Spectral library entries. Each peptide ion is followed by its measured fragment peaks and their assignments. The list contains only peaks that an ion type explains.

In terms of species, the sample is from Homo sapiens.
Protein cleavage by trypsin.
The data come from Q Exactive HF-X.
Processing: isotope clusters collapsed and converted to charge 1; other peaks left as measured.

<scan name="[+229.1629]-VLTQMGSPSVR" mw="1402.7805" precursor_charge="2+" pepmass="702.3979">
<mass_to_charge>158.09 175.12 230.17 257.16 301.24 329.24 441.25 442.32 458.27 543.37 602.33 671.43 733.37 802.47 859.49 861.43 918.53 946.52 962.47 1075.56 1130.61 1403.78</mass_to_charge>
<intensity>37 211 987 28 169 234 110 98 43 55 36 96 47 42 57 47 32 87 96 202 25 999</intensity>
<ion>"y1-NH3" "y1" "intact tag" "y2-NH3" "a1" "b1" "y4-NH3" "b2" "y4" "b3" "y6" "b4" "y7" "b5" "b6" "y8" "a7" "b7" "y9" "y10" "b9" "parent"</ion>
</scan>
Probability correct: 99%

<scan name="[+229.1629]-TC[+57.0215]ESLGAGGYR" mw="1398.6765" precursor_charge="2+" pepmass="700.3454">
<mass_to_charge>112.09 136.08 158.09 175.12 230.17 243.11 303.22 321.16 378.18 435.20 452.23 491.25 563.26 580.28 592.30 620.29 689.31 693.37 707.32 780.40 792.41 820.41 877.43 909.44 920.47 948.46 1005.49 1062.51 1069.47 1399.68</mass_to_charge>
<intensity>25 99 63 209 269 140 33 36 21 37 17 22 15 38 29 46 21 15 66 96 20 16 85 15 15 27 17 56 64 999</intensity>
<ion>"imm. R-NH3" "imm. Y" "y1-NH3" "y1" "intact tag" "int(GAGG)" "a1" "y2-NH3" "y3-NH3" "y4-NH3" "y4" "b2" "y6-NH3" "y6" "a3" "b3" "b4-H2O" "y7" "b4" "y8" "a5" "b5" "b6" "y9" "a7" "b7" "b8" "b9" "y10" "parent"</ion>
</scan>
Probability correct: 99%

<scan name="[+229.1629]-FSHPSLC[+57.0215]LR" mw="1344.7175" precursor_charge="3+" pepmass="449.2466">
<mass_to_charge>110.07 112.09 120.08 133.04 157.10 158.09 167.08 175.12 185.09 230.17 246.13 271.18 274.12 280.17 288.20 298.18 349.24 361.15 377.24 431.21 436.28 446.26 458.21 464.27 561.32 573.33 583.32 601.33 630.34 648.35 727.39 745.40 767.40</mass_to_charge>
<intensity>999 34 114 113 162 74 76 287 157 407 89 64 96 36 91 34 170 52 485 109 255 163 52 946 324 733 44 306 48 985 45 537 76</intensity>
<ion>"imm. H" "imm. R-NH3" "imm. F" "imm. C(cam)" "int(PS-CO)" "y1-NH3" "int(PS-H2O)" "y1" "int(PS)" "intact tag" "int(LC[+57.0215]-CO)" "y2-NH3" "int(LC[+57.0215])" "int(PSL-H2O)" "y2" "int(PSL)" "a1" "int(SLC[+57.0215])" "b1" "y3-NH3" "a2" "b2-H2O" "int(PSLC[+57.0215])" "b2" "y4" "a3" "b3-H2O" "b3" "y5-H2O" "y5" "y6-H2O" "y6" "b5-H2O"</ion>
</scan>
Probability correct: 99%

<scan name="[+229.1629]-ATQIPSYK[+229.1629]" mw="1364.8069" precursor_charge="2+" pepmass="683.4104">
<mass_to_charge>136.08 230.17 273.21 301.21 376.28 384.24 402.25 502.32 512.30 530.31 539.34 615.40 626.37 643.40 723.42 836.51 1065.62</mass_to_charge>
<intensity>36 999 55 71 251 60 78 51 29 364 49 81 31 149 510 56 30</intensity>
<ion>"imm. Y" "intact tag" "a1" "b1" "y1" "b2-H2O" "b2" "a3" "b3-H2O" "b3" "y2" "a4" "y3" "b4" "y4" "y5" "y7"</ion>
</scan>
Probability correct: 99%